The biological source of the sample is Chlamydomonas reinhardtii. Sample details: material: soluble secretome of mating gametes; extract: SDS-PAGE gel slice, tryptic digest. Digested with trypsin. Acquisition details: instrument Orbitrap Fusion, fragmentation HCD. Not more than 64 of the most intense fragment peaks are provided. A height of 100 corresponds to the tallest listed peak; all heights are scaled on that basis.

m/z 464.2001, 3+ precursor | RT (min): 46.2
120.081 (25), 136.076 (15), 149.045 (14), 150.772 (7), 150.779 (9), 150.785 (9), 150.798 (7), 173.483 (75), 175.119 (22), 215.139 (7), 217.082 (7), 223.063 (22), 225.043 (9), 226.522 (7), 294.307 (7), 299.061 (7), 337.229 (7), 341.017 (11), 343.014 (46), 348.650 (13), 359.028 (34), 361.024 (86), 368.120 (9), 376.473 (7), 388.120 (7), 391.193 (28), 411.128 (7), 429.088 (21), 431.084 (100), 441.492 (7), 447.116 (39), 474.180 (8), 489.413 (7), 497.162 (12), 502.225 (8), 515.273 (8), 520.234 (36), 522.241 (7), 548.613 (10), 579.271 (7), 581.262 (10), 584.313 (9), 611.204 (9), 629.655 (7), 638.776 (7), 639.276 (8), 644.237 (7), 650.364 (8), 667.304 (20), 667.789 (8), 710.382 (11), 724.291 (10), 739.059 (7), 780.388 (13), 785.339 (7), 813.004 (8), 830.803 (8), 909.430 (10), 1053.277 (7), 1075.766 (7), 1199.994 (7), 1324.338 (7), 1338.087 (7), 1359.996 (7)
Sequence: GGN[Deamidated]DHEIFESER
Probability correct: 0.98
PTMs: deamidation on N3; Chemical formula: C57H83N17O24; Mass error: -0.9 ppm; Bond coverage: 8 of 11; From protein: Phosphomannomutase (CHLRE_14g626900v5, A0A2K3CYC9); Location: 211-222; Organism: Chlamydomonas reinhardtii; Precursor neutral mass: 1389.578 Da; Order not shown by the fragments: D4-H5, S10-E11
Peak assignments:
520.234 y4
391.193 y3
120.081 imm F
175.119 y1
667.304 y5
780.388 y6
497.162 internal N[Deamidated]DHE
581.262 y9++
909.430 y7
724.291 b7
611.204 b6
368.120 internal N[Deamidated]DH
639.276 y10++ 13C
502.225 y4-H2O
638.776 y10++